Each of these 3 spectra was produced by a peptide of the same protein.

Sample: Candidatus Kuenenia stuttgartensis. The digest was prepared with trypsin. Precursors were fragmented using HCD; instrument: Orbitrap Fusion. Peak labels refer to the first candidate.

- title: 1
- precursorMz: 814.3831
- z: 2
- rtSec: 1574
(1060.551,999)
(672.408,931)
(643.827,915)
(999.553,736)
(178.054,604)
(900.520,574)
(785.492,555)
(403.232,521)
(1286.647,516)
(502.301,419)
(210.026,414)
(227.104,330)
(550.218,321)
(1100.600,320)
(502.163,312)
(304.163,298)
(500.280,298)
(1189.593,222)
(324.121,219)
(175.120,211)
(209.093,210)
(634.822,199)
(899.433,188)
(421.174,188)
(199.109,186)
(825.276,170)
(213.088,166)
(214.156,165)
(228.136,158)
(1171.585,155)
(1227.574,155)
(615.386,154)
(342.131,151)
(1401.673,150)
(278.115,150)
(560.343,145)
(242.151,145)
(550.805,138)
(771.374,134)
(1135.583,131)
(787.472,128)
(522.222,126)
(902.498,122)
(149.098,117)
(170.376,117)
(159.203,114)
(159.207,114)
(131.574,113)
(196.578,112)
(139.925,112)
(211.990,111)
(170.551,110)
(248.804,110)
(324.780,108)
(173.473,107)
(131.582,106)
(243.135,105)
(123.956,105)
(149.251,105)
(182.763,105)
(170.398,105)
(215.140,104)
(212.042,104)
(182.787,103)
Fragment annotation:
mz,ion
1060.551,y(9)
672.408,y(6)
643.827,y(11)²⁺
900.520,y(8)
785.492,y(7)
403.232,y(3)
1286.647,y(11)
502.301,y(4)
227.104,b(2)
550.218,b(5)-H2O
502.163,internal DPEC[Carbamidomethyl]
304.163,y(2)
1189.593,y(10)
324.121,b(3)-H2O
175.120,y(1)
209.093,b(2)-H2O
634.822,y(11)-H2O²⁺
421.174,b(4)-H2O
199.109,a(2)
825.276,b(7)-H2O
213.088,internal PD
1171.585,y(10)-H2O
615.386,y(5)
342.131,b(3)
1401.673,y(12)
First choice: EPDPEC[Carbamidomethyl]DLGLVVER
Conf.: 0.99

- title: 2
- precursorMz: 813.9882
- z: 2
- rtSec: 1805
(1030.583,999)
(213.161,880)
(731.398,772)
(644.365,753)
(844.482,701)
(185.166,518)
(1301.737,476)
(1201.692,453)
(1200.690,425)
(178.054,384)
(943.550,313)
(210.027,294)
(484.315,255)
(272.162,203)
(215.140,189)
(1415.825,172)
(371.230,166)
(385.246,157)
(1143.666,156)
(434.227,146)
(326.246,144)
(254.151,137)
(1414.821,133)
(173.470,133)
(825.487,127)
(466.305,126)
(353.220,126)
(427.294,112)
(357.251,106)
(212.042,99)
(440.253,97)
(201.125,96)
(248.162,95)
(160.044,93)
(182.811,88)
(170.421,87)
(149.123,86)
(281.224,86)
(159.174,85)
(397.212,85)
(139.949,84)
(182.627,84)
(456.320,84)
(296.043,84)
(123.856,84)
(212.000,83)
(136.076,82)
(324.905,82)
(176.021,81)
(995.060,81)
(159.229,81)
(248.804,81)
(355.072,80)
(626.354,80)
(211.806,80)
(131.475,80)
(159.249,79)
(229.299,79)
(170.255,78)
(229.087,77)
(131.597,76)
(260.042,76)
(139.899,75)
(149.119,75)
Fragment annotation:
mz,ion
1030.583,y(10)
213.161,b(2)
731.398,y(7)
644.365,y(6)
844.482,y(8)
185.166,a(2)
1301.737,y(13)
1201.692,y(12) iso1
1200.690,y(12)
943.550,y(9)
484.315,b(5)
272.162,internal ITG
215.140,internal IT
1415.825,y(14) iso1
371.230,internal VITG
385.246,internal ITGI
1143.666,y(11)
434.227,y(4)
326.246,b(3)
254.151,internal ITG-H2O
1414.821,y(14)
466.305,b(5)-H2O
427.294,b(4)
201.125,internal IS
248.162,y(2)
397.212,internal PLGE
456.320,a(5)
626.354,y(6)-H2O
First choice: IVITGISVISPLGETK
Conf.: 0.99

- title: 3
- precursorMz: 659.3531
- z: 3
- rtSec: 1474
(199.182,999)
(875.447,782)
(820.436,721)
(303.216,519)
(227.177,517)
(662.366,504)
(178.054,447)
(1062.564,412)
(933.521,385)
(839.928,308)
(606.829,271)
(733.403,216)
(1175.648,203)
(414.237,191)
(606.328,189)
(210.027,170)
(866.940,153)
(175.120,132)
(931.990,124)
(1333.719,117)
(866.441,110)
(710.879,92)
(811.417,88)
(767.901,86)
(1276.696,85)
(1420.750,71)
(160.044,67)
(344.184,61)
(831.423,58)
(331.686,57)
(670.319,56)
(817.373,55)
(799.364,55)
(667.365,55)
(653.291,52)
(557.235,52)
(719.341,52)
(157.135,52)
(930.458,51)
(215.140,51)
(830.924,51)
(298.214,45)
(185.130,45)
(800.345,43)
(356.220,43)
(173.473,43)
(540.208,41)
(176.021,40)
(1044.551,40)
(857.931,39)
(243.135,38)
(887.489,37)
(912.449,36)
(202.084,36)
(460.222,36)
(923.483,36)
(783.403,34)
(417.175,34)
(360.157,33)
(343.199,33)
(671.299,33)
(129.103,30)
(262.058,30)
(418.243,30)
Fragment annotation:
mz,ion
199.182,a(2)
875.447,y(17)²⁺
820.436,y(7)
303.216,y(2)
227.177,b(2)
662.366,y(5)
1062.564,y(9)
933.521,y(8)
839.928,y(16)²⁺
733.403,y(6)
1175.648,y(10)
866.940,y(17)-NH3²⁺
175.120,y(1)
931.990,y(18)²⁺
1333.719,y(12)
866.441,y(17)-H2O²⁺
710.879,y(13)²⁺
811.417,y(15)²⁺
767.901,y(14)²⁺
1276.696,y(11)
1420.750,y(13)
344.184,internal TLE
831.423,y(16)-H2O²⁺ iso1
331.686,y(5)²⁺
667.365,y(12)²⁺
157.135,internal LA-CO
215.140,internal TL
830.924,y(16)-H2O²⁺
298.214,b(3)
185.130,internal LA
356.220,internal LEI
1044.551,y(9)-H2O
243.135,internal LE
202.084,internal SN
923.483,y(18)-NH3²⁺
783.403,b(9)-H2O
360.157,internal PFD
418.243,y(3)
First choice: ILAGSNSGTLEISAPFDKR
Conf.: 0.99

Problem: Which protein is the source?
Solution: 3-oxoacyl-(Acyl-carrier-protein) synthase, KASII (KsCSTR_20960, A0A6G7GPN6, Kuenenia stuttgartiensis).

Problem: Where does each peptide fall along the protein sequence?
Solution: IVITGISVISPLGETK (6-21), ILAGSNSGTLEISAPFDKR (207-225), EPDPECDLGLVVER (370-383).

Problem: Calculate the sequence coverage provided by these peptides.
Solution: Coverage by residue: 49 of 412 (12%).